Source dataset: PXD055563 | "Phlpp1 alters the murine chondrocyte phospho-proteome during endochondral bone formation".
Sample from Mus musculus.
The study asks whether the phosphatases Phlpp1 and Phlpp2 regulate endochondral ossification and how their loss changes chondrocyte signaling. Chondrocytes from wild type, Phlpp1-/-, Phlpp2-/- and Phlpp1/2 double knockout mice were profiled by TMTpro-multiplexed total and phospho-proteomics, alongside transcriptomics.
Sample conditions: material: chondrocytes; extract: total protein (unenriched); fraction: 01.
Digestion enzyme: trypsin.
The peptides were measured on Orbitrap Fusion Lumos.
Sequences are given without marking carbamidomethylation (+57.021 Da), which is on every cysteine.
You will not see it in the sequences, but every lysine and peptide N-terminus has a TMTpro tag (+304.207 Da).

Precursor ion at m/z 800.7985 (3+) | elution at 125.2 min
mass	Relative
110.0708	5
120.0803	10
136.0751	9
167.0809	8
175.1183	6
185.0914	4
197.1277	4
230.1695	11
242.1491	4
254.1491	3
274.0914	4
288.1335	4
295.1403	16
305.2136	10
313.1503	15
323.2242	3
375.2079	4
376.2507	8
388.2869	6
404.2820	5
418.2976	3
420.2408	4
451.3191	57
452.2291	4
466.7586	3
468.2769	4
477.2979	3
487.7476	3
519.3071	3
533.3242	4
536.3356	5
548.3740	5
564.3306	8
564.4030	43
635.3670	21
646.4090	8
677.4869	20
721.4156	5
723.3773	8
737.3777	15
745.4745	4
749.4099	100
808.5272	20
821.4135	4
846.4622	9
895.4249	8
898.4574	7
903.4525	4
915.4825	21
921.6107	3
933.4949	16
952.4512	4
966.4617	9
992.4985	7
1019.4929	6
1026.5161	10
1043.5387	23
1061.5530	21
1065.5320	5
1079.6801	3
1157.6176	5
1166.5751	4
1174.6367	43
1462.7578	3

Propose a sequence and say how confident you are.
ATSANPSQLFGTLMILK
Probability correct: 99%

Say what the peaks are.
b5 = 749.4099 | y1 = 451.3191 | y2 = 564.4030 | b9 = 1174.6367 | b8-H2O = 1043.5387 | b7-H2O = 915.4825 | b8 = 1061.5530 | b4 = 635.3670 | y3 = 677.4869 | y4 = 808.5272 | b7 = 933.4949 | internal PSQ-H2O = 295.1403 | internal PSQ = 313.1503 | imm. F = 120.0803 | intact tag = 305.2136 | b6 = 846.4622 | internal PS-H2O = 167.0809 | b3 = 564.3306 | b1 = 376.2507 | a3 = 536.3356 | a5 = 721.4156 | b9-NH3 = 1157.6176 | internal PS = 185.0914 | internal QL = 242.1491 | y5 = 921.6107 | b12-NH3 = 1462.7578 | b2 = 477.2979 | y7 = 1079.6801